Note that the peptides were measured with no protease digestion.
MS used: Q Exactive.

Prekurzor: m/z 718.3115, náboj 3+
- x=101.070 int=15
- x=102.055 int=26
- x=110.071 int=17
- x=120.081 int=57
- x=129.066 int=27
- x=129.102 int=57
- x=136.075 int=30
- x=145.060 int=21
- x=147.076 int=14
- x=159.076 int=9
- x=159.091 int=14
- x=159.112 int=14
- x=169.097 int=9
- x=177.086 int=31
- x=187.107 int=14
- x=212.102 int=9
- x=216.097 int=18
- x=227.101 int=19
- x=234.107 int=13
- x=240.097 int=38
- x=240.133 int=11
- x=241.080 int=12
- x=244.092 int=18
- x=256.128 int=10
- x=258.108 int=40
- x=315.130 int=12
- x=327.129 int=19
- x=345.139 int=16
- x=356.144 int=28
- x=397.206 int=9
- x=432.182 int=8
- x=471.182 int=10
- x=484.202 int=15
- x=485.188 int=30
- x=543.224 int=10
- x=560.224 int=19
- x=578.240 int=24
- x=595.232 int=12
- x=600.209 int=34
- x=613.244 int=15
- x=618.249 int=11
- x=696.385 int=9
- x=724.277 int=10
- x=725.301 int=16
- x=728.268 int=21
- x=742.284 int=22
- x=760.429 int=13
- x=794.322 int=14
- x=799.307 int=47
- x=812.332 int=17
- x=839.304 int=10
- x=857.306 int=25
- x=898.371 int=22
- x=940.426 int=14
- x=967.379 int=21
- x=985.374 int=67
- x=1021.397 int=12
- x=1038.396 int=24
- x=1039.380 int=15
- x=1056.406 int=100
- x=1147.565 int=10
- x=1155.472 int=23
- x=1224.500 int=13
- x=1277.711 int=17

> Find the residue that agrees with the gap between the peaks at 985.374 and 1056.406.
The gap is 71.032, which matches alanine (A), residue mass 71.037.

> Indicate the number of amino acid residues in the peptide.
Peptide length = 21 residues.

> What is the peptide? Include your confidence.
EQPEEEDQAVSVSFGGTEGSA
ID confidence: secure
Alternative assignments: none close

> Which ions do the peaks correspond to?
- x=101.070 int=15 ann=imm Q
- x=102.055 int=26 ann=a1
- x=110.071 int=17 ann=none
- x=120.081 int=57 ann=imm F
- x=129.066 int=27 ann=none
- x=129.102 int=57 ann=none
- x=136.075 int=30 ann=none
- x=145.060 int=21 ann=int(GS)
- x=147.076 int=14 ann=none
- x=159.076 int=9 ann=y2-H2O
- x=159.091 int=14 ann=none
- x=159.112 int=14 ann=int(VS-CO)
- x=169.097 int=9 ann=int(VS-H2O)
- x=177.086 int=31 ann=y2
- x=187.107 int=14 ann=int(VS)
- x=212.102 int=9 ann=none
- x=216.097 int=18 ann=y3-H2O
- x=227.101 int=19 ann=int(PE)
- x=234.107 int=13 ann=y3
- x=240.097 int=38 ann=b2-H2O
- x=240.133 int=11 ann=none
- x=241.080 int=12 ann=b2-NH3
- x=244.092 int=18 ann=int(DQ)
- x=256.128 int=10 ann=none
- x=258.108 int=40 ann=b2
- x=315.130 int=12 ann=int(DQA)
- x=327.129 int=19 ann=none
- x=345.139 int=16 ann=y4-H2O
- x=356.144 int=28 ann=int(PEE)
- x=397.206 int=9 ann=none
- x=432.182 int=8 ann=none
- x=471.182 int=10 ann=none
- x=484.202 int=15 ann=b4
- x=485.188 int=30 ann=int(PEEE)
- x=543.224 int=10 ann=none
- x=560.224 int=19 ann=y7-H2O
- x=578.240 int=24 ann=y7
- x=595.232 int=12 ann=b5-H2O
- x=600.209 int=34 ann=int(PEEED)
- x=613.244 int=15 ann=b5
- x=618.249 int=11 ann=none
- x=696.385 int=9 ann=none
- x=724.277 int=10 ann=b6-H2O
- x=725.301 int=16 ann=y8
- x=728.268 int=21 ann=int(PEEEDQ)
- x=742.284 int=22 ann=b6
- x=760.429 int=13 ann=none
- x=794.322 int=14 ann=y9-H2O
- x=799.307 int=47 ann=none
- x=812.332 int=17 ann=y9
- x=839.304 int=10 ann=b7-H2O
- x=857.306 int=25 ann=b7
- x=898.371 int=22 ann=none
- x=940.426 int=14 ann=none
- x=967.379 int=21 ann=none
- x=985.374 int=67 ann=b8
- x=1021.397 int=12 ann=none
- x=1038.396 int=24 ann=b9-H2O
- x=1039.380 int=15 ann=b9-NH3
- x=1056.406 int=100 ann=b9
- x=1147.565 int=10 ann=none
- x=1155.472 int=23 ann=b10
- x=1224.500 int=13 ann=b11-H2O
- x=1277.711 int=17 ann=none

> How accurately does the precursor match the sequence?
Calculation gives m/z 718.3099, hence an error of +2.2 ppm.

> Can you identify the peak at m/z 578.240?
Peak at m/z 578.240, assigned y7: the last 7 residues (GGTEGSA), charge 1+.

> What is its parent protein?
Alpha-defensin 29 (Defa29, P17533), residues 33 to 53 (other genes whose proteins hold it: 2).

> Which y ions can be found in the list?
y2, y3, y7, y8 and y9.